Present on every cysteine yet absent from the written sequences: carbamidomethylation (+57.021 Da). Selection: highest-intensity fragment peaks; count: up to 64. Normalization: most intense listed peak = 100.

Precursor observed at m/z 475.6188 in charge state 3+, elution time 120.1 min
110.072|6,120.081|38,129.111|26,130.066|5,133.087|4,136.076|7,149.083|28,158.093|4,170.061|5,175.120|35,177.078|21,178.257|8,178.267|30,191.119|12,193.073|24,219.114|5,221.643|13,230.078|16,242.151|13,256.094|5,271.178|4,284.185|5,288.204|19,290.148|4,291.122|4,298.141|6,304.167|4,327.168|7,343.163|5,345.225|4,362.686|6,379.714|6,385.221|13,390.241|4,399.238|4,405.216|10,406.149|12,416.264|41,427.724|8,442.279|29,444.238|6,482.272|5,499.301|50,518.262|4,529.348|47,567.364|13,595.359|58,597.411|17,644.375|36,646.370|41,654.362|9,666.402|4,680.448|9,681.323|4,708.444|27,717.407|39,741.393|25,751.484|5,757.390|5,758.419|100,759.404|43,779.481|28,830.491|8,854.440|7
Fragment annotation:
* 120.08 = Imm-F
* 158.09 = y1-NH3
* 175.12 = y1
* 221.64 = y4 2+
* 271.18 = y2-NH3
* 288.20 = y2
* 345.23 = y3
* 385.22 = b3
* 390.24 = b7 2+
* 442.28 = y4
* 482.27 = b4
* 499.30 = y5
* 567.36 = a5
* 595.36 = b5
* 646.37 = y6
* 680.45 = a6
* 708.44 = b6
* 717.41 = y7
* 751.48 = a7
* 779.48 = b7
* 830.49 = y8
Matches:
  ERVPIIAFGPGIR (very strong, 98%)
Mods: none
Elemental formula: C66H109N19O16
Matched intensity: 41%
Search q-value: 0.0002
Source protein: Phosphopentomutase (deoB, Q2KDR4)
Position in protein: 361-373
Precursor neutral mass: 1423.835 Da
Stretches of unproven order: E1-V3

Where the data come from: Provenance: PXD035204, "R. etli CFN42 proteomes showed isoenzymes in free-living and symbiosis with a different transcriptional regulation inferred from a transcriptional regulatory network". Sample origin: Rhizobium etli CFN 42. Recorded for this sample: strain: CFN42; material: bacteroids from root nodules; setting: symbiosis with Phaseolus vulgaris; time: 18 days post-inoculation. Protease: trypsin. Note that the data were acquired on LTQ with HCD fragmentation.